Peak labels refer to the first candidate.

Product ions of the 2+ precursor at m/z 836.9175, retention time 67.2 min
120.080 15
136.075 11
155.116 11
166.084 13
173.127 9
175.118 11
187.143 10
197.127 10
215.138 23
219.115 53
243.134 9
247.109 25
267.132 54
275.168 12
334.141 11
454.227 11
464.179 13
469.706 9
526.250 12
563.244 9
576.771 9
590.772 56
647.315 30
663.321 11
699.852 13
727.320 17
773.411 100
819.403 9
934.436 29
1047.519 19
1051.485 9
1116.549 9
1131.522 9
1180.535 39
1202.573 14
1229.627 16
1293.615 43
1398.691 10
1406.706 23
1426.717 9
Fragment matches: 166.084 is y1, 267.132 is y2, 1426.717 is y13, 247.109 is b2, 334.141 is b3, 727.320 is b7, 469.706 is b9^2, 1051.485 is b10, 526.250 is b10^2, 1180.535 is b11, 590.772 is b11^2, 1293.615 is b12, 647.315 is b12^2, 1406.706 is b13, 663.321 is b7-CH4SO, 1229.627 is b12-CH4SO, 219.115 is a2, 187.143 is internal-IT-CO, 197.127 is internal-IT-H2O, 215.138 is internal-IT, 243.134 is internal-IE, 454.227 is internal-PNIE, 120.080 is imm. F
Top hit: M(+15.99)VSAANHPNIELITF - confident, 99%
Share of listed intensity explained: 63%
Bond coverage: 9 of 14
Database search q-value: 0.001
Protein match: H(2)/formate:CoB-CoM heterodisulfide,ferredoxin reductase subunit A (hdrA, Q6LWL2)
Residues: 203-217
Termini: one end was not made by the enzyme
Order taken from the database: M1-V2, A4-H7, P8-N9

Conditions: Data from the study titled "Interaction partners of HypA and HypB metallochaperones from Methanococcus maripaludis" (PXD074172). Taxon: Methanococcus maripaludis. The sample: material: Strep-Tactin affinity-purified protein complexes. Digest: trypsin. Instrument = Orbitrap Fusion Lumos.